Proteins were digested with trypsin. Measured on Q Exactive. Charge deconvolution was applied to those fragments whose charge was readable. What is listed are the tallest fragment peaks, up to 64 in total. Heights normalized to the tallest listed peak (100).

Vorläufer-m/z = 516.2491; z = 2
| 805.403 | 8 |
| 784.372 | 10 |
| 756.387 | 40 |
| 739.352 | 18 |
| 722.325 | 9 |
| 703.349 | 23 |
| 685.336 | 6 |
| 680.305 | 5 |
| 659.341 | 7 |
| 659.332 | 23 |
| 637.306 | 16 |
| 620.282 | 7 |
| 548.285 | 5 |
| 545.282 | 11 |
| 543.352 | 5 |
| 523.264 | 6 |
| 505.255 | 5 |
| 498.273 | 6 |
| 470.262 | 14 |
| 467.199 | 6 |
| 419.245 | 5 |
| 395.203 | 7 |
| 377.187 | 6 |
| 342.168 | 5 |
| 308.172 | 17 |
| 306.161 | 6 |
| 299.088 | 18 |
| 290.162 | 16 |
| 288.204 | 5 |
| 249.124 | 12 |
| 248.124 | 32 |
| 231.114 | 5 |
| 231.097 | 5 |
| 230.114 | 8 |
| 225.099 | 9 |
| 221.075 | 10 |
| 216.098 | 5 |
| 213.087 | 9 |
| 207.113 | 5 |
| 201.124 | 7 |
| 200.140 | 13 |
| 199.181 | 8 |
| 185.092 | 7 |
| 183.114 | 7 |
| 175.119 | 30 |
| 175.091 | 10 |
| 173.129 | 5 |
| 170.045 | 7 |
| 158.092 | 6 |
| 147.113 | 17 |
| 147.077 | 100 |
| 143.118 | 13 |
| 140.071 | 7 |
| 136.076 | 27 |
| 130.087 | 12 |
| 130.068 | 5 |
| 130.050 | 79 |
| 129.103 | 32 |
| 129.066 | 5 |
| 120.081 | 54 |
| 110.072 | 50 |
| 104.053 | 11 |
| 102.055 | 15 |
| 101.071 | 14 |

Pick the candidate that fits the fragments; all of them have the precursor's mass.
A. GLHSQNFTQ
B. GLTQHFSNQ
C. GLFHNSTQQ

Option A.

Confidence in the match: 99%
Assigned peaks: y1 at 147.077, y2 at 248.124, b3 at 308.172, b4 at 395.203, b5 at 523.264, b6 at 637.306, b7 at 784.372, y1-H2O at 129.066, y1-NH3 at 130.050, y2-H2O at 230.114, y2-NH3 at 231.097, b3-H2O at 290.162, b5-H2O at 505.255, b6-NH3 at 620.282, a2 at 143.118, int. SQ at 216.098, int. HS at 225.099, int. FT-H2O at 231.114, int. FT at 249.124, int. HSQN at 467.199, immonium Q at 101.071, immonium H at 110.072, immonium F at 120.081